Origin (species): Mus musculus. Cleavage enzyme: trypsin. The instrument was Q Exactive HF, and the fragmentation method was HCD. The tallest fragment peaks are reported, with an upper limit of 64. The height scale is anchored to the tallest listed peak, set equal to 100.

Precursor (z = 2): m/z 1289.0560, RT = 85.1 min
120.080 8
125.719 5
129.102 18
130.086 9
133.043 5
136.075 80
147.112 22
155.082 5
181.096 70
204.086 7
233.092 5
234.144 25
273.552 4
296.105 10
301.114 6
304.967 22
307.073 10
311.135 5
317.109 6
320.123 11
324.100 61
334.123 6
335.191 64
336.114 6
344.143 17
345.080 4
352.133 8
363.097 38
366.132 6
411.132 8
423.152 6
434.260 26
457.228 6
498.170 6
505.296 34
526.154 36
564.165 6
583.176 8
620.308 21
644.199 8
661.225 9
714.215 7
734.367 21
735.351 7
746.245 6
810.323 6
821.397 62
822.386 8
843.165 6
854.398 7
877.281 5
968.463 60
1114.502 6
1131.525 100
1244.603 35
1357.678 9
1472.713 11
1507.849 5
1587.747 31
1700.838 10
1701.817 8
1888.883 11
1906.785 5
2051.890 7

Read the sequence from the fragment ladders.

Charge 2+ and m/z 1289.0560 put the neutral mass of the precursor at 2576.097 Da.

y-ion series, C-terminus onward, starting at 19.018 (water plus a proton):
y1 147.112: +128.094 = K
y2 234.144: +87.032 = S
y3 335.191: +101.047 = T
y4 434.260: +99.069 = V
y5 505.296: +71.036 = A
y7 734.367: +229.071 = tentatively D + N, order unknown
y8 821.397: +87.030 = S
y9 968.463: +147.066 = F
y10 1131.525: +163.062 = Y
y11 1244.603: +113.078 = L/I
y12 1357.678: +113.075 = L/I
y13 1472.713: +115.035 = D
y14 1587.747: +115.034 = D
y15 1700.838: +113.091 = L/I
y17 1888.883: +188.045 = tentatively G + M, order unknown
From the last y ion up to MH+: 688.22 = an open gap

b series from the N-terminal end, starting value H+ (1.007):
b2 324.100: +323.093 = tentatively C(+57.02) + Y, order unknown
b3 411.132: +87.032 = S
b4 526.154: +115.022 = D
b6 746.245: +220.091 = tentatively G + Y, order unknown
b7 877.281: +131.036 = M

Between the cleavages of b 526.154 and y 1888.883, by the precursor mass: 163.08 = Y
Between the cleavages of b 746.245 and y 1888.883, by the precursor mass: 57.02 = G

These steps get as far as [323.093 Da]SDYGMLDDLLYFS[229.071 Da]AVTSK, leaving the gaps open. Leu and Ile weigh the same, so both are written L.

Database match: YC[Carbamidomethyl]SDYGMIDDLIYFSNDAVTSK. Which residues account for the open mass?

YC[Carbamidomethyl] weighs 323.094, for the gap of 323.093.
ND weighs 229.070, for the gap of 229.071.
Calculated mass 2576.109 Da; observed 2576.097 Da.

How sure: confident, 99%
Ions assigned: 147.112 y1; 234.144 y2; 335.191 y3; 434.260 y4; 505.296 y5; 734.367 y7; 821.397 y8; 968.463 y9; 1131.525 y10; 1244.603 y11; 1357.678 y12; 1472.713 y13; 1587.747 y14; 1700.838 y15; 1888.883 y17; 324.100 b2; 411.132 b3; 526.154 b4; 746.245 b6; 877.281 b7; 129.102 y1-18; 130.086 y1-17; 1114.502 y10-17; 296.105 a2; 301.114 int. NDA; 311.135 int. YF; 317.109 int. SND; 336.114 int. DYG; 344.143 int. IDD; 352.133 int. YGM; 363.097 int. C[Carbamidomethyl]SD; 423.152 int. SDYG; 457.228 int. IDDL; 120.080 imm F; 133.043 imm C(cam); 136.075 imm Y